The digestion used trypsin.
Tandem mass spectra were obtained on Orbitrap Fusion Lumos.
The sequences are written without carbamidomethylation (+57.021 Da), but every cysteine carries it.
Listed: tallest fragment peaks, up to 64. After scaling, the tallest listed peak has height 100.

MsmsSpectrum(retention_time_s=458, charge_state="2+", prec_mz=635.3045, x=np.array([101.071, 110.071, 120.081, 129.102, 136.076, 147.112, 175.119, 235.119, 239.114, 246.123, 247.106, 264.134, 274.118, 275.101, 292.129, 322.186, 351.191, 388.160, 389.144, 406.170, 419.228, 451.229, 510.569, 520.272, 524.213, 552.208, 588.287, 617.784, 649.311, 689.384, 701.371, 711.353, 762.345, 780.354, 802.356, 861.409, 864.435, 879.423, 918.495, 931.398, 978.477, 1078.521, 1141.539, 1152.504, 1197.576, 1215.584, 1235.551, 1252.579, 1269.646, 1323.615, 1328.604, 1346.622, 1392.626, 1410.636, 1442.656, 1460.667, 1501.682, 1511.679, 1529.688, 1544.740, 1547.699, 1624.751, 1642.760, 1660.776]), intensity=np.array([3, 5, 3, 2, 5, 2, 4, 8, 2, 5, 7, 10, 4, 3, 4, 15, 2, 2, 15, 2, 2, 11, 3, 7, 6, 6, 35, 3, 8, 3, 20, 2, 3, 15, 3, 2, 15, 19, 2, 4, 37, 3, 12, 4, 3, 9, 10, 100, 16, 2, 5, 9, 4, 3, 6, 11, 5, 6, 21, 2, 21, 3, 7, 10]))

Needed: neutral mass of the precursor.
M = (m/z − 1.00728) × 2 = 1268.594 Da.

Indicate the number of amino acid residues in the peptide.
9 residues in total.

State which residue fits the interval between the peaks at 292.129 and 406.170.
It works out to 114.041, which fits asparagine (N) (residue mass 114.043).

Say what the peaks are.
a1 = 101.071, Imm-H = 110.071, Imm-F = 120.081, Imm-Y = 136.076, y1 = 175.119, a2 = 264.134, b2-H2O = 274.118, b2-NH3 = 275.101, b2 = 292.129, y2 = 322.186, y5++ = 351.191, b3-H2O = 388.160, b3-NH3 = 389.144, b3 = 406.170, y3 = 451.229, b4-NH3 = 552.208, y4 = 588.287, y5 = 701.371, b6-NH3 = 802.356, y6 = 864.435, b7-NH3 = 931.398, y7 = 978.477, y8 = 1141.539

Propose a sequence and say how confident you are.
QYNYLHEFR - 99%

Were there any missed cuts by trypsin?
Count: 0.

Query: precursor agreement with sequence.
A theoretical m/z of 635.3042 puts the error at +0.5 ppm.